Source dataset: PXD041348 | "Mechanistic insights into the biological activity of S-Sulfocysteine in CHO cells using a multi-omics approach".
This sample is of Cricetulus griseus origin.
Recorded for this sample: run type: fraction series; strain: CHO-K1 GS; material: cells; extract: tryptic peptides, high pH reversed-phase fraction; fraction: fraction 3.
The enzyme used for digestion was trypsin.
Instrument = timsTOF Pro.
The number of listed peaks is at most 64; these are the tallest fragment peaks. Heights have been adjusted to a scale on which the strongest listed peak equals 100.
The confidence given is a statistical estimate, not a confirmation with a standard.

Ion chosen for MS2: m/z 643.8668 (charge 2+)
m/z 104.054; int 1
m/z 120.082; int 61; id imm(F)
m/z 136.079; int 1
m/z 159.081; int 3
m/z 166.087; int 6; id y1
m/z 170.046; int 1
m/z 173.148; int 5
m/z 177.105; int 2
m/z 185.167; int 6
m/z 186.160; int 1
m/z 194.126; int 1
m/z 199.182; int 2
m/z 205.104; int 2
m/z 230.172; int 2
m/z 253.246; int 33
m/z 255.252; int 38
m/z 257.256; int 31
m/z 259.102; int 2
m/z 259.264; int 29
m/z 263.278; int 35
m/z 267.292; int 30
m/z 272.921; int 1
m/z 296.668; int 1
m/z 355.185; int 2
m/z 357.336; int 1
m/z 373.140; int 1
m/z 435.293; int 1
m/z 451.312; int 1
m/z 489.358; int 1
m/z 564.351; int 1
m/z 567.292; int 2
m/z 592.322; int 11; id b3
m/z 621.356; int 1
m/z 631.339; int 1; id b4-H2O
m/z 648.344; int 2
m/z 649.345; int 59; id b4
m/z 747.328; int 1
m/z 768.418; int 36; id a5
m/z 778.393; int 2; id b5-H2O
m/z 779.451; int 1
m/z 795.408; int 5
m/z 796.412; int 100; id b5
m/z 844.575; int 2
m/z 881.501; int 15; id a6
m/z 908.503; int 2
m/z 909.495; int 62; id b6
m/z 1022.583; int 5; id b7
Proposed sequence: (+304.21)-TGEGFLLVF - very strong
Bonds covered: 6 of 8
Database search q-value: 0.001
Specificity: one end was not made by the enzyme